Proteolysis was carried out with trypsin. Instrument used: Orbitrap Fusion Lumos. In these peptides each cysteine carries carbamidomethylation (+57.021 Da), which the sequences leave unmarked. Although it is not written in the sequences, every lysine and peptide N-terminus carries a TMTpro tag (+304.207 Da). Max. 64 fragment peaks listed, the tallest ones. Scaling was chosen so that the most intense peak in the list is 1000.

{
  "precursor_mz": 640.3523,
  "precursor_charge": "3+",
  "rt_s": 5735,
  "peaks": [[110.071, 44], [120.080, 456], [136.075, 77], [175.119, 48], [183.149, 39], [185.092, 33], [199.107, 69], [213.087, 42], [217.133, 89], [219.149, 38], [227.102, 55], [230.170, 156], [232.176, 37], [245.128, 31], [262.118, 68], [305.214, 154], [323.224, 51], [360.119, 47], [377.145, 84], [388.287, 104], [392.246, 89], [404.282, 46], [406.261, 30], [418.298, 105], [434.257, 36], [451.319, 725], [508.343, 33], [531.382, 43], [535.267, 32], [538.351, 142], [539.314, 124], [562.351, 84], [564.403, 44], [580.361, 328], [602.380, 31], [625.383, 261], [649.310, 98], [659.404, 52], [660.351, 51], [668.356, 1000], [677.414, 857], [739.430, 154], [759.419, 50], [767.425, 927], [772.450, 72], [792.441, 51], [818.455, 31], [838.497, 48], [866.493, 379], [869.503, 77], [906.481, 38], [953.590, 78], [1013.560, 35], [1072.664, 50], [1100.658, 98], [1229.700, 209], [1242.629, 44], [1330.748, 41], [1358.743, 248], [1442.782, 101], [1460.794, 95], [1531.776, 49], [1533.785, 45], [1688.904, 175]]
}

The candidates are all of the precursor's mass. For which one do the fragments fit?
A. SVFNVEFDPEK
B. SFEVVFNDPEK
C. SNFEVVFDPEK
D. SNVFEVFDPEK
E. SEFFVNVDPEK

Candidate B.

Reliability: 99%
Peaks accounted for: 120.080 [Imm-F], 185.092 [internal DP-CO], 199.107 [internal PE-CO], 213.087 [internal DP], 227.102 [internal PE], 262.118 [internal FN], 305.214 [intact tag], 377.145 [internal FND], 392.246 [b1], 451.319 [y1], 539.314 [b2], 562.351 [y2-H2O], 580.361 [y2], 659.404 [y3-H2O], 668.356 [b3], 677.414 [y3], 739.430 [a4], 767.425 [b4], 792.441 [y4], 838.497 [a5], 866.493 [b5], 906.481 [y5], 1013.560 [b6], 1242.629 [b8]
Likely also present: KESFEETLDPFSSK [z=4] - 538.351 [y2], 625.383 [y3], 772.450 [y4], 869.503 [y5], 953.590 [b3], 1100.658 [b4], 1229.700 [b5], 1358.743 [b6]